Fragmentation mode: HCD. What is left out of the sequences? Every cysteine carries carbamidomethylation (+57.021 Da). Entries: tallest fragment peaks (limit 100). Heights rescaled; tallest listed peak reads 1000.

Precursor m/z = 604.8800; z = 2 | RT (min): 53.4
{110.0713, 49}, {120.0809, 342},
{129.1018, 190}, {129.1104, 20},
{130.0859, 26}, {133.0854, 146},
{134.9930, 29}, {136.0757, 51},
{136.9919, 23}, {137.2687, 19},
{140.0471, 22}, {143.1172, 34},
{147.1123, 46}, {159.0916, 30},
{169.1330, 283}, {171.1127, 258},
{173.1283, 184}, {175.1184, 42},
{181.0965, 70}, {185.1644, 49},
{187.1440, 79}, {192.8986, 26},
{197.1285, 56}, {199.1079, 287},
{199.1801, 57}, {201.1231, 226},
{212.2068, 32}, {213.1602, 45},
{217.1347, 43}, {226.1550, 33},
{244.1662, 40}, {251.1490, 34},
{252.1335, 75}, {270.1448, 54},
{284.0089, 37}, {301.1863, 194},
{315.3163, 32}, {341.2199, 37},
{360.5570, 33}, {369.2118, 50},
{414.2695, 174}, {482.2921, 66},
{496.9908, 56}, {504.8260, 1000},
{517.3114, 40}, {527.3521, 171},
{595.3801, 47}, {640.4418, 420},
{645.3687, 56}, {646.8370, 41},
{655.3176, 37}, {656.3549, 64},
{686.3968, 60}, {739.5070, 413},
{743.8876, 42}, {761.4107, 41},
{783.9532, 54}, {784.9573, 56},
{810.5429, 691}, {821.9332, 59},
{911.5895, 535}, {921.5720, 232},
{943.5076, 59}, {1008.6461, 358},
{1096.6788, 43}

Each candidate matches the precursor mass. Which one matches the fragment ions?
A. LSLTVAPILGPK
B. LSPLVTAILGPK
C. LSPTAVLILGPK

Option C. Count of matched b and y ions: 8 for A, 9 for B and 12 for C.

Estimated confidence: strong, 90%
Peak identities: y1-H2O at 129.10 | y1-NH3 at 130.09 | int(AV-CO) at 143.12 | y1 at 147.11 | int(AV) at 171.11 | a2 at 173.13 | int(PT-H2O) at 181.10 | int(VL-CO) at 185.16 | int(PT) at 199.11 | b2 at 201.12 | int(VL) at 213.16 | y2-H2O at 226.16 | y2 at 244.17 | int(PTA-H2O) at 252.13 | int(PTA) at 270.14 | y3 at 301.19 | int(PTAV) at 369.21 | y4 at 414.27 | y10 2+ at 504.83 | y5 at 527.35 | int(PTAVLI) at 595.38 | y6 at 640.44 | y7 at 739.51 | y8 at 810.54 | y9 at 911.59 | y10 at 1008.65